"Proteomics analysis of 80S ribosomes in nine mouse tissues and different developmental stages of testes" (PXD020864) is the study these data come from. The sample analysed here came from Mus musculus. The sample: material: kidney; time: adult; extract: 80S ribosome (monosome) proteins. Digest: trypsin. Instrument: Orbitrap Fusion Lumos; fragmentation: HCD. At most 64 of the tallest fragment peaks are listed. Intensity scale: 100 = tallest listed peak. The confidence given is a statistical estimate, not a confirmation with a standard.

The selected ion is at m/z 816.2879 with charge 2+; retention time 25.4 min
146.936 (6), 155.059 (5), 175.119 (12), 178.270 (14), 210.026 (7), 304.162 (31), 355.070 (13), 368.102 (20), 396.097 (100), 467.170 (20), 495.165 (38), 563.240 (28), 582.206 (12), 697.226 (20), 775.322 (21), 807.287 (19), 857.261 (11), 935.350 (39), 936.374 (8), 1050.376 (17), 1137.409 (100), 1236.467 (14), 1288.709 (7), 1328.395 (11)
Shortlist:
#1 C(+39.99)DHVSDC(+57.02)PDGSDER (medium)
Measured neutral mass: 1630.561 Da
Marked peaks: y1 (175.119); y2 (304.162); a3 (368.102); b3 (396.097); a4 (467.170); b4 (495.165); y5 (563.240); b6 (697.226); y7 (775.322); precursor-H2O++ (807.287); b7 (857.261); y8 (935.350); y9 (1050.376); y10 (1137.409); y11 (1236.467)